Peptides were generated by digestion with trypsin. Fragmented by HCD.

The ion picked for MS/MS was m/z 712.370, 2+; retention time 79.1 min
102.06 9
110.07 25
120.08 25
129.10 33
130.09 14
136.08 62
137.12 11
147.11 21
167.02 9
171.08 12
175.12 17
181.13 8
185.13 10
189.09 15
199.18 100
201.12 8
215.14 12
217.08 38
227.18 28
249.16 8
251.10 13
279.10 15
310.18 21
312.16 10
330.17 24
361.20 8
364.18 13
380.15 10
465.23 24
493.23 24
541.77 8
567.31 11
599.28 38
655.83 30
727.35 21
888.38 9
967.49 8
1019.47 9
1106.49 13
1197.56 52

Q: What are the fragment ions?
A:
| m/z | ion |
|---|---|
| 147.11 | y1 |
| 310.18 | y2 |
| 567.31 | y4 |
| 541.77 | y9^2 |
| 1197.56 | y10 |
| 599.28 | y10^2 |
| 655.83 | y11^2 |
| 227.18 | b2 |
| 129.10 | y1-H2O |
| 130.09 | y1-NH3 |
| 199.18 | a2 |
| 185.13 | internal-AL |
| 189.09 | internal-DT-CO |
| 217.08 | internal-DT |
| 102.06 | Imm-E |
| 136.08 | Imm-Y |

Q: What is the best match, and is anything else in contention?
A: ILN[Deamidated]DDTALKEYK 0.99

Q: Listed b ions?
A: b2.

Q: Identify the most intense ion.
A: Ion: a2. m/z: 199.18. Corresponds to the first 2 residues (IL), charge 1+, minus CO.

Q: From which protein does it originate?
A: UV excision repair protein RAD23 homolog B (RAD23B, P54727), residues 52 to 63.